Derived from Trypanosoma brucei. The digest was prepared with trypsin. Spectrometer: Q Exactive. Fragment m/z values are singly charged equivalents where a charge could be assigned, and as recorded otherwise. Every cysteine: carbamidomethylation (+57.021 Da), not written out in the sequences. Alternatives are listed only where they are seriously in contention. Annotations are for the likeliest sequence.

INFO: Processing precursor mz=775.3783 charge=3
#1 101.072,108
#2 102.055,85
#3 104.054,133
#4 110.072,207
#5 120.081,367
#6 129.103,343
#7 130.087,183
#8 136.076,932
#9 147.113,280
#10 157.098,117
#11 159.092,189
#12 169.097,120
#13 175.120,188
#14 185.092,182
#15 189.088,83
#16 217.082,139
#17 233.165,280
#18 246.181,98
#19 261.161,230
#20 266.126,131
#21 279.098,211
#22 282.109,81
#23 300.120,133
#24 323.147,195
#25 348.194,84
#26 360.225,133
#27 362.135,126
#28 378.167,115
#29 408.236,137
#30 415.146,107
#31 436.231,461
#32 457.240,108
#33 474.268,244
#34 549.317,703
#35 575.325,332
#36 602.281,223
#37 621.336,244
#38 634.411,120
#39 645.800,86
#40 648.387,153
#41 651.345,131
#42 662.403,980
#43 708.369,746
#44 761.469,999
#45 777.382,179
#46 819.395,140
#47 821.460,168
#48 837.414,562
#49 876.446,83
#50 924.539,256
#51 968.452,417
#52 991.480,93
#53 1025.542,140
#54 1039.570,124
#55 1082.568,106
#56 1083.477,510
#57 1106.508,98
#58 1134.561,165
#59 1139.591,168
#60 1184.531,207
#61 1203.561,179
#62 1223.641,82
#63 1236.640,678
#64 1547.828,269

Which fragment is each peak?
y1 (147.11), y2 (246.18), y3 (360.23), y4 (474.27), y5 (621.34), y6 (708.37), y7 (837.41), y8 (968.45), y9 (1083.48), y10 (1184.53), b3 (266.13), b4 (323.15), b5 (436.23), b6 (549.32), b7 (662.40), b8 (761.47), b9 (924.54), b10 (1039.57), y1-18 (129.10), y1-17 (130.09), y4-17 (457.24), y7-18 (819.40), b12-18 (1223.64), a2 (101.07), a5 (408.24), internal DT-28 (189.09), internal DT (217.08), internal YD (279.10), internal VYD (378.17), imm E (102.06), imm M (104.05), imm H (110.07), imm F (120.08), imm Y (136.08)

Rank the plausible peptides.
GAHGIIIVYDTTDMESFNNVK
Reliability: very high